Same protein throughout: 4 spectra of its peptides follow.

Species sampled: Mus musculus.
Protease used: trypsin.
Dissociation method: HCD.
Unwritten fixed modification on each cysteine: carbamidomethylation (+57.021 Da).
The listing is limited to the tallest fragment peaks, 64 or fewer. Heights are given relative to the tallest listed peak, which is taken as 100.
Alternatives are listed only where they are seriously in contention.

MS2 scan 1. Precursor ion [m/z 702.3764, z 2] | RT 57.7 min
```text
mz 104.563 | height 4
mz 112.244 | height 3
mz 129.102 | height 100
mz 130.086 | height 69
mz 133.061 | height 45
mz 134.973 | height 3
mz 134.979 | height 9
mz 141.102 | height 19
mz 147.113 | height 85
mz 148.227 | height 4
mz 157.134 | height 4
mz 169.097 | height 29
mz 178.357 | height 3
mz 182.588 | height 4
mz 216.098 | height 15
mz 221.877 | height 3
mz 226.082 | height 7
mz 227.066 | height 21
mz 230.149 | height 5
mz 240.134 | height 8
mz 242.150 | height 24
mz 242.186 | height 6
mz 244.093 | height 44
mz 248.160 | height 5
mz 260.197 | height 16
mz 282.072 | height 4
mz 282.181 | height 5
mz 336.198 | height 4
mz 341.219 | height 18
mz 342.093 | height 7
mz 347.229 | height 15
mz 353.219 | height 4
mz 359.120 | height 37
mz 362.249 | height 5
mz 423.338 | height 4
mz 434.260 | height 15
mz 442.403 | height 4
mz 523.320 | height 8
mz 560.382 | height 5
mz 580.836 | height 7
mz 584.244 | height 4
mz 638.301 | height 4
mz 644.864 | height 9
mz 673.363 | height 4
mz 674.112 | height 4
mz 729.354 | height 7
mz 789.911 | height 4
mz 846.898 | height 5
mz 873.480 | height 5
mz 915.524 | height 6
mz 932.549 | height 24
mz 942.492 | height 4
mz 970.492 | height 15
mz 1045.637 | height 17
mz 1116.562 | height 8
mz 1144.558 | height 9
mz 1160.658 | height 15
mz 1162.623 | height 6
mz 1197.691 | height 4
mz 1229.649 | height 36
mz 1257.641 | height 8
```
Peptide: DQDITRIQSSLK
Confidence in the match: 99%
Not ruled out: nothing close
Fragment assignments: y1-H2O 129.102 | y1-NH3 130.086 | y1 147.113 | a2 216.098 | b2-H2O 226.082 | b2-NH3 227.066 | int IQ 242.150 | y2-H2O 242.186 | b2 244.093 | y2 260.197 | b3-NH3 342.093 | y3 347.229 | b3 359.120 | y4 434.260 | y9²⁺ 523.320 | y10²⁺ 580.836 | y11²⁺ 644.864 | b6 729.354 | y8-NH3 915.524 | y8 932.549 | b8 970.492 | y9 1045.637 | a10 1116.562 | b10 1144.558 | y10 1160.658 | a11 1229.649 | b11 1257.641

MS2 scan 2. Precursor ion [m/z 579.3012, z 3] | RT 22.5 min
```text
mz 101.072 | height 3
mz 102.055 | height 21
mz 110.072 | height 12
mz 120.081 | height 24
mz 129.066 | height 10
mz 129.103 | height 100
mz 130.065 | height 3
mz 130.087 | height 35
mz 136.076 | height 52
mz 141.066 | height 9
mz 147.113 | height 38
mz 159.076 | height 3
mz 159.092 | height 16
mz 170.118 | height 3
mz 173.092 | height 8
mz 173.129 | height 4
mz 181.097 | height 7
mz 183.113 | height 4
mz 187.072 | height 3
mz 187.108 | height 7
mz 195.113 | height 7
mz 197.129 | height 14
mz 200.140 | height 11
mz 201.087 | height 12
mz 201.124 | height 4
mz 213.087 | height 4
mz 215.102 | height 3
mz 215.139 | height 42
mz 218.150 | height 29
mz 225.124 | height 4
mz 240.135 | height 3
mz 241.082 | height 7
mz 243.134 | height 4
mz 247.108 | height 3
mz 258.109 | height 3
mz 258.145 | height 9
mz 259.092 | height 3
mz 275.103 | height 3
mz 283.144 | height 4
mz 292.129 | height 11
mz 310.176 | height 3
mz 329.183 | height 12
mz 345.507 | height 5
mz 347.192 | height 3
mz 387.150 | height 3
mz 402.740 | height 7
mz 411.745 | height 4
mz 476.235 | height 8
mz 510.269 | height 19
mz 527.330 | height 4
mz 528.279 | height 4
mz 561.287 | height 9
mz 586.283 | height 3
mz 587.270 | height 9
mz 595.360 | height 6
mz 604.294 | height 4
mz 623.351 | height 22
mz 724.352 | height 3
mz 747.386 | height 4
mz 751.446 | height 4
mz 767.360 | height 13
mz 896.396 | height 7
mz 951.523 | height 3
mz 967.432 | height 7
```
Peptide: EIERLKAEYQEEAK
Confidence in the match: 99%
Not ruled out: nothing close
Fragment assignments: Q immonium 101.072 | a1 102.055 | y1-H2O 129.103 | y1-NH3 130.087 | Y immonium 136.076 | y1 147.113 | int AE-CO 173.092 | y2-H2O 200.140 | int AE 201.087 | y2-NH3 201.124 | a2 215.139 | y2 218.150 | b2-H2O 225.124 | int EE-H2O 241.082 | b2 243.134 | int QE 258.109 | int EE 259.092 | int YQ 292.129 | y3-H2O 329.183 | y3 347.192 | int QEE 387.150 | b7-H2O²⁺ 411.745 | y4 476.235 | b4-H2O 510.269 | int ERLK 527.330 | b4 528.279 | y5-H2O 586.283 | y5-NH3 587.270 | y5 604.294 | b5-H2O 623.351 | y12²⁺ 747.386 | b6-H2O 751.446 | y6 767.360 | y7 896.396 | b8-H2O 951.523 | y8 967.432

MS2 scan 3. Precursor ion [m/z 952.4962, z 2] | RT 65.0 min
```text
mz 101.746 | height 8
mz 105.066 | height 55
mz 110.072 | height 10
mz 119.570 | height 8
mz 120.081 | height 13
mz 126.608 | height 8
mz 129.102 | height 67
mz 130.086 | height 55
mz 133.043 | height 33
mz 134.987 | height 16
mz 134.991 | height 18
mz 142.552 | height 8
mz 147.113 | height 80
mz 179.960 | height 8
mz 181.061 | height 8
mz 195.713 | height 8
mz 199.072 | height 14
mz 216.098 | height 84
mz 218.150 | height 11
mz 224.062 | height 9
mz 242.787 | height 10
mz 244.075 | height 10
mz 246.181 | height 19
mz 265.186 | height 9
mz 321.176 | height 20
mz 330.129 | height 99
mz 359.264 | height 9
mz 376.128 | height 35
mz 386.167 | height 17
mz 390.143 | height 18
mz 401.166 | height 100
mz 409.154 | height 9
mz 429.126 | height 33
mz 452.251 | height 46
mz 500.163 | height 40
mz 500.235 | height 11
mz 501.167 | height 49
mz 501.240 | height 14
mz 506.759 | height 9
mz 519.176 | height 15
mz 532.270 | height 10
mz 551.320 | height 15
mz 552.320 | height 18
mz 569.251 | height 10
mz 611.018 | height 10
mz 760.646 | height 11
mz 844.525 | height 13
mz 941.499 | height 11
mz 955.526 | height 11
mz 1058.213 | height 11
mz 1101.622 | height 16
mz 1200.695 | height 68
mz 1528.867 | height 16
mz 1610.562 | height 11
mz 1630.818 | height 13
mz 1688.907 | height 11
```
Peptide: SQCTQVVQERESLLVK
Confidence in the match: 99%
Not ruled out: nothing close
Fragment assignments: y1-H2O 129.102 | y1-NH3 130.086 | C(cam) immonium 133.043 | y1 147.113 | b2-NH3 199.072 | b2 216.098 | y2 246.181 | y3 359.264 | b3 376.128 | int QCT 390.143 | y9²⁺ 551.320 | y7 844.525 | y9 1101.622 | y10 1200.695 | y13 1528.867 | y14 1688.907

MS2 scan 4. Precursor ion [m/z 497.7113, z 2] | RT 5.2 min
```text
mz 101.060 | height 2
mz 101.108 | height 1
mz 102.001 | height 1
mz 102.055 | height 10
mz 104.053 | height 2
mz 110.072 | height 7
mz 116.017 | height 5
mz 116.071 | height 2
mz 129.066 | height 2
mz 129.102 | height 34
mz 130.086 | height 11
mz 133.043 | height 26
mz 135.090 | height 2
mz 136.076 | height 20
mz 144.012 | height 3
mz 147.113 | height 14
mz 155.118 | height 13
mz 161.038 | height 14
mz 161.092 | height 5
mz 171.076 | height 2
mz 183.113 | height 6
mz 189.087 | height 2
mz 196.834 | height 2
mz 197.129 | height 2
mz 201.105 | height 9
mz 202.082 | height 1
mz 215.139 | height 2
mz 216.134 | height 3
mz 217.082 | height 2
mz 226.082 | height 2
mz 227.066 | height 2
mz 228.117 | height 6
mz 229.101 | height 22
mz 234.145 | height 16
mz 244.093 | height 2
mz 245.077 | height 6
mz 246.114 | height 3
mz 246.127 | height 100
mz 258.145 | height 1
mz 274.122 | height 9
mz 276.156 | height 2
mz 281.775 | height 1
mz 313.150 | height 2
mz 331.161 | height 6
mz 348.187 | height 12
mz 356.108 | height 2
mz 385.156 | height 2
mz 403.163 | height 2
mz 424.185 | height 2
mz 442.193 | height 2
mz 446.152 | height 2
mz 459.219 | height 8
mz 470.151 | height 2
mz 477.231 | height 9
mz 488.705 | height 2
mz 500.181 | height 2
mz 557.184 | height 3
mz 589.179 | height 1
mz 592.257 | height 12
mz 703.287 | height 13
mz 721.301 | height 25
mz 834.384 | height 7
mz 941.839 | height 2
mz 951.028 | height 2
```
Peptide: CLEDENSK
Confidence in the match: 99%
Not ruled out: nothing close
Fragment assignments: K immonium 101.108 | E immonium 102.055 | y1-H2O 129.102 | y1-NH3 130.086 | a1 133.043 | y1 147.113 | int NS 202.082 | y2-H2O 216.134 | int ED-CO 217.082 | int EN-H2O 226.082 | int ED-H2O 227.066 | y2 234.145 | int EN 244.093 | int ED 245.077 | a2 246.127 | b2 274.122 | y3-NH3 331.161 | y3 348.187 | b3-H2O 385.156 | b3 403.163 | int DENS 446.152 | y4-H2O 459.219 | y4 477.231 | precursor-H2O²⁺ 488.705 | b4-H2O 500.181 | y5 592.257 | y6-H2O 703.287 | y6 721.301 | y7 834.384

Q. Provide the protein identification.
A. Desmoplakin (Dsp, E9Q557).